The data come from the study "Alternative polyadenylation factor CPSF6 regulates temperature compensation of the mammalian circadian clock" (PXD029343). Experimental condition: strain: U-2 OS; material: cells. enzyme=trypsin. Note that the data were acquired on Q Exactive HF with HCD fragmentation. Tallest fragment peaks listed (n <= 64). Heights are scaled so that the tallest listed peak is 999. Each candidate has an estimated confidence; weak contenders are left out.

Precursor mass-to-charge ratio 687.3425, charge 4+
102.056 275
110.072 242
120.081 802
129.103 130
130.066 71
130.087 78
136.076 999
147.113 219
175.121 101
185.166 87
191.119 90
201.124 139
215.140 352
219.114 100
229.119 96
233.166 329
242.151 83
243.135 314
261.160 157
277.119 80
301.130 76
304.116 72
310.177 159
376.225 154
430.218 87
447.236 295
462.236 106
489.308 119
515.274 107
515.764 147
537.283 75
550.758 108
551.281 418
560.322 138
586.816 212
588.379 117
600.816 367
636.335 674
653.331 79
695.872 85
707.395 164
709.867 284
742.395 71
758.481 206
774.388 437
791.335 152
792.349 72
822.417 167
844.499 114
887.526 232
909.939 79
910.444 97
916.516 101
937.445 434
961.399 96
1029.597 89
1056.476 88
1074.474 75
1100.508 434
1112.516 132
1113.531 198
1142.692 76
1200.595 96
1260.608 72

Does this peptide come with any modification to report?
Yes; oxidation on M9.

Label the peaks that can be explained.
imm. E at 102.056; imm. H at 110.072; imm. F at 120.081; y1-H2O at 129.103; y1-NH3 at 130.087; imm. Y at 136.076; y1 at 147.113; AF-CO internal at 191.119; EV-CO internal at 201.124; a2 at 215.140; AF internal at 219.114; EV internal at 229.119; FL-CO internal at 233.166; AVA internal at 242.151; b2 at 243.135; FL internal at 261.160; FE internal at 277.119; HY internal at 301.130; y2 at 310.177; y3 at 447.236; b9++ at 515.764; y8++ at 550.758; b10++ at 551.281; y4 at 560.322; b11++ at 600.816; b12++ at 636.335; y5 at 707.395; b13++ at 709.867; b14++ at 774.388; y6 at 822.417; y7 at 937.445; y8 at 1100.508

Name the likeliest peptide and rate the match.
#1 LELVHHGPM(+15.99)AVAFEVYDDFLHYK (0.99)